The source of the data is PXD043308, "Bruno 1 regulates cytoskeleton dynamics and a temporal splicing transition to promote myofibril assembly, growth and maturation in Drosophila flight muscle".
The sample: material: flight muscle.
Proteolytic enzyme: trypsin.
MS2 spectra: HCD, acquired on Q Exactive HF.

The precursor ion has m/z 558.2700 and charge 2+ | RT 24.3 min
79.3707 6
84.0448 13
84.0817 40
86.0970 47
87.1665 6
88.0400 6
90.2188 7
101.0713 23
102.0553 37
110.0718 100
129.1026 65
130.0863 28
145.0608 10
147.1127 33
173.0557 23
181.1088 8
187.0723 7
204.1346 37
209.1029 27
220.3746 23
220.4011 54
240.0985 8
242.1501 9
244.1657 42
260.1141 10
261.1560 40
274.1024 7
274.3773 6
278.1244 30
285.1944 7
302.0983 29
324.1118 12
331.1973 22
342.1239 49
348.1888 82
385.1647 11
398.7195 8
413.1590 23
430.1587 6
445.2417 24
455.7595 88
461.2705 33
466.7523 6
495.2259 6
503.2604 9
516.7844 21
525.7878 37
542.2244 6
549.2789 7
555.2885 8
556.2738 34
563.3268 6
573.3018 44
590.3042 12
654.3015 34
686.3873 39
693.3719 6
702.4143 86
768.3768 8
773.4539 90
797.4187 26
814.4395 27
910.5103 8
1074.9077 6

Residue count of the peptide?
10 residues.

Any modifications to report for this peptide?
Nope.

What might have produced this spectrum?
DGEQIQNSPK
Match probability: 99%

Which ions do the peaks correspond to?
{"immonium E-H2O": 84.0448, "immonium K-NH3": 84.0817, "immonium L/I": 86.0970, "a1": 88.0400, "immonium Q": 101.0713, "immonium E": 102.0553, "y1-H2O": 129.1026, "y1-NH3": 130.0863, "a2": 145.0608, "y1": 147.1127, "b2": 173.0557, "y2": 244.1657, "a3": 274.1024, "b3": 302.0983, "y3": 331.1973, "y7-H2O++": 398.7195, "b4": 430.1587, "y4": 445.2417, "y5-H2O": 555.2885, "y5-NH3": 556.2738, "y5": 573.3018, "y6": 686.3873, "y7-NH3": 797.4187, "y7": 814.4395}
Likely co-fragmented peptide: M(ox)GHAGAIISGGK, 2+, precursor 557.79. Ions: y2 204.1346, y3 261.1560, b3 342.1239, y4 348.1888, b4 413.1590, y5 461.2705, b7 654.3015, y8 702.4143, y9 773.4539, y10 910.5103